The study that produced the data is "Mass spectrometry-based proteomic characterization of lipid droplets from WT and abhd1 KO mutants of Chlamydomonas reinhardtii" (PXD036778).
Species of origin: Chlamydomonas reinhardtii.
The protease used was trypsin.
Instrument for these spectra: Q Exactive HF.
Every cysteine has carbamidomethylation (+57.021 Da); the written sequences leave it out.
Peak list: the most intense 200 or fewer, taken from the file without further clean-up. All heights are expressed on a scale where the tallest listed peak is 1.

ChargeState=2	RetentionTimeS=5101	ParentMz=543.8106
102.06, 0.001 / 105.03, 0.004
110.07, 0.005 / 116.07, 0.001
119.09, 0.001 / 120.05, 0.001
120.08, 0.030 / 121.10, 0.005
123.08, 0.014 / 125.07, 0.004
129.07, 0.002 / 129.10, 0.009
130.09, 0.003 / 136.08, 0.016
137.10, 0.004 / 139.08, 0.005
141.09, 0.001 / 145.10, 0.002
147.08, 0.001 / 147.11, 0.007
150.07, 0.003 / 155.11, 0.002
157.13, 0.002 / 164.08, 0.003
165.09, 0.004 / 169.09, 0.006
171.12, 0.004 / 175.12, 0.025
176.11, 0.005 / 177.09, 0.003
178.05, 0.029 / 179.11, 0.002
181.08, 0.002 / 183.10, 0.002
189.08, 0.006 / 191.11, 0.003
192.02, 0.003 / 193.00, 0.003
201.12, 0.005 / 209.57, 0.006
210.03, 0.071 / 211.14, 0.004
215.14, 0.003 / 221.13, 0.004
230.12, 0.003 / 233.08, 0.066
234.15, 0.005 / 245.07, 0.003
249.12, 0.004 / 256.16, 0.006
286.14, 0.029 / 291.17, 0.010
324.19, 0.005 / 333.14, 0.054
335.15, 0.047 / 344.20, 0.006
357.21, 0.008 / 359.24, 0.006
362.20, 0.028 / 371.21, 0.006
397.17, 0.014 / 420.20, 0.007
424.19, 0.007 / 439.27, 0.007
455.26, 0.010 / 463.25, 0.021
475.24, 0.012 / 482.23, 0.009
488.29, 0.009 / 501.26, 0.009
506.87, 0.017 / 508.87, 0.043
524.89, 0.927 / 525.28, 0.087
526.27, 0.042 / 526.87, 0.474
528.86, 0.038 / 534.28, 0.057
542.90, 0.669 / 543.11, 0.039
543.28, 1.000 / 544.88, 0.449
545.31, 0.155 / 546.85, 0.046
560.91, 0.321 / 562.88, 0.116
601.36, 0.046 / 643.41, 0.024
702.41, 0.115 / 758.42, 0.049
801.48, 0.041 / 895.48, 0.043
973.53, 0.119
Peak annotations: 102.06 immonium E, 171.12 b2, 175.12 y1, 286.14 b3, 359.24 y3, 601.36 y5, 702.41 y6, 801.48 y7, 973.53 y9
Proposed peptide: LGDVTLEALR 0.90
Theoretical neutral mass: 1085.6081 Da
Error: -1.3 ppm
Backbone bonds with an ion: 7 of 9
Neutral mass: 1085.607 Da